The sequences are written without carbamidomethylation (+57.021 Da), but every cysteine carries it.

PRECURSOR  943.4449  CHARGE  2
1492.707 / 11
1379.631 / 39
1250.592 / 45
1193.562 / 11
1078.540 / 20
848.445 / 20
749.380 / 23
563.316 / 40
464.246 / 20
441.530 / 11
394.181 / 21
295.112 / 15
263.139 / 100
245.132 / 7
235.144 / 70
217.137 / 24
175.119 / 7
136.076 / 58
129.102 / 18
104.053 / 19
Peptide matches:
- VYMLEGDTQ[Deamidated]VADVTTSR: confident, 98%
Formula: C79H128N20O31S
Monoisotopic mass: 1884.8775 Da
Mass error: -1.2 ppm
Share of listed intensity explained: 95%
Organism: Rattus norvegicus
Measured neutral mass: 1884.875 Da
Assigned peaks:
1492.707 / 11 (y14)
1379.631 / 39 (y13)
1250.592 / 45 (y12)
1193.562 / 11 (y11)
1078.540 / 20 (y10)
848.445 / 20 (y8)
749.380 / 23 (y7)
563.316 / 40 (y5)
464.246 / 20 (y4)
441.530 / 11 (n/a)
394.181 / 21 (b3)
295.112 / 15 (int. YM)
263.139 / 100 (b2)
245.132 / 7 (int. ML)
235.144 / 70 (a2)
217.137 / 24 (int. ML-CO)
175.119 / 7 (y1)
136.076 / 58 (imm(Y))
129.102 / 18 (n/a)
104.053 / 19 (imm(M))

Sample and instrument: Sampled organism(s): Rattus norvegicus. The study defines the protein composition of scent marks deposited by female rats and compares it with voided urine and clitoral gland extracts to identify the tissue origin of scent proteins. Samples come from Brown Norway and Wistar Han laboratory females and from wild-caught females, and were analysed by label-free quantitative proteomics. The sample: method: nanoLC-MS/MS, data-dependent acquisition, label-free. Digest: trypsin.